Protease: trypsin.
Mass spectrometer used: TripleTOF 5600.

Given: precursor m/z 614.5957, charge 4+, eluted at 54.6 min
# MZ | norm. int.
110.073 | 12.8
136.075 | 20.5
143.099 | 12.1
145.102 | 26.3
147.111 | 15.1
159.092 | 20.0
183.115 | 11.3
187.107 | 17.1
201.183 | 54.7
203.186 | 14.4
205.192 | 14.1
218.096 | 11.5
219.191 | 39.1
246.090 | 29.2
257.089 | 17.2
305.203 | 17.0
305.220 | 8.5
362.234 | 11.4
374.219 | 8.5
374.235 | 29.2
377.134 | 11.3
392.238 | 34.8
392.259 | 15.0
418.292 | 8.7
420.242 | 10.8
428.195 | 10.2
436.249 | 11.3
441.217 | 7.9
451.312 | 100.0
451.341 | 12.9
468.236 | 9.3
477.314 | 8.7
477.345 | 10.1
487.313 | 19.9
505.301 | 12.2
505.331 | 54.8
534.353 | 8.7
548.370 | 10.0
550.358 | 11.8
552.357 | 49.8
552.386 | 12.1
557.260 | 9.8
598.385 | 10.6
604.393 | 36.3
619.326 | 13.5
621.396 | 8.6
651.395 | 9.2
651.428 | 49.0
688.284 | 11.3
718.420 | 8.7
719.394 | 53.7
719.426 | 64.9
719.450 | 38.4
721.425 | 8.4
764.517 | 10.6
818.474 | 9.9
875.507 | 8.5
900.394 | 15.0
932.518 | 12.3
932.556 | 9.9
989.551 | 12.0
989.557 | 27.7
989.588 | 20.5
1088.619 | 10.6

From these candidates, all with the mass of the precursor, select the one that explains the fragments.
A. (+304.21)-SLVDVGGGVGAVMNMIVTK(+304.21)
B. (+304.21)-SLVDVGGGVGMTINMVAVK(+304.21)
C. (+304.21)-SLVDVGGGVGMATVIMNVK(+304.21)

Answer: A

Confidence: firm
Explained peaks:
392.238  b1
451.312  y1
487.313  b2-H2O
505.301  y6²⁺
505.331  b2
534.353  y2-H2O
552.357  y2
604.393  b3
651.428  y3
719.426  b4
764.517  y4
818.474  b5
875.507  b6
932.518  b7
989.557  b8
1088.619  b9